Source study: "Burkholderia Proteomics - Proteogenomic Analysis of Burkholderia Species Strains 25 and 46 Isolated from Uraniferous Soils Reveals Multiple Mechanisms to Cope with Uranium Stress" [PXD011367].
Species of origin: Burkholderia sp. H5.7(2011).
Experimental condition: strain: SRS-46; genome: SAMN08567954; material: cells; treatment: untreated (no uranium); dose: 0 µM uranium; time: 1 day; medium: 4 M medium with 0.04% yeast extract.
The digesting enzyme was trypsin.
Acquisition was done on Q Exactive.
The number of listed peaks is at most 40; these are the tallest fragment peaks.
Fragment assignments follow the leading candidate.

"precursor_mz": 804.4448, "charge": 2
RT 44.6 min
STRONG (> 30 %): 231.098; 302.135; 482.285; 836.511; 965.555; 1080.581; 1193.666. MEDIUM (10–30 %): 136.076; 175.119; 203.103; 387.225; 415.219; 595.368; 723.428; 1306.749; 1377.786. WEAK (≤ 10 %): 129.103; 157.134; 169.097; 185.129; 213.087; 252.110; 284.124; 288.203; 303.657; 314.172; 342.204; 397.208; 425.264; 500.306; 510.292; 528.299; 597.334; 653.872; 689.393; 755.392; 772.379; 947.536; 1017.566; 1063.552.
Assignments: 175.119 -> y1; 288.203 -> y2; 425.264 -> y3; 482.285 -> y4; 595.368 -> y5; 723.428 -> y6; 836.511 -> y7; 965.555 -> y8; 1080.581 -> y9; 1193.666 -> y10; 597.334 -> y10(2+); 1306.749 -> y11; 653.872 -> y11(2+); 1377.786 -> y12; 689.393 -> y12(2+); 231.098 -> b2; 302.135 -> b3; 415.219 -> b4; 528.299 -> b5; 772.379 -> b7; 947.536 -> y8-H2O; 1063.552 -> y9-NH3; 213.087 -> b2-H2O; 284.124 -> b3-H2O; 397.208 -> b4-H2O; 510.292 -> b5-H2O; 203.103 -> a2; 387.225 -> a4; 500.306 -> a5; 157.134 -> internal-AL-CO; 185.129 -> internal-AL; 314.172 -> internal-EAL; 342.204 -> internal-LLD
First choice: TEALLDELQIGHLR - almost certain
Mods: none | Elemental formula: C70H118N20O23 | Explained intensity: 94% | Backbone bonds with an ion: 12 of 13 | Neutral mass: 1606.875 Da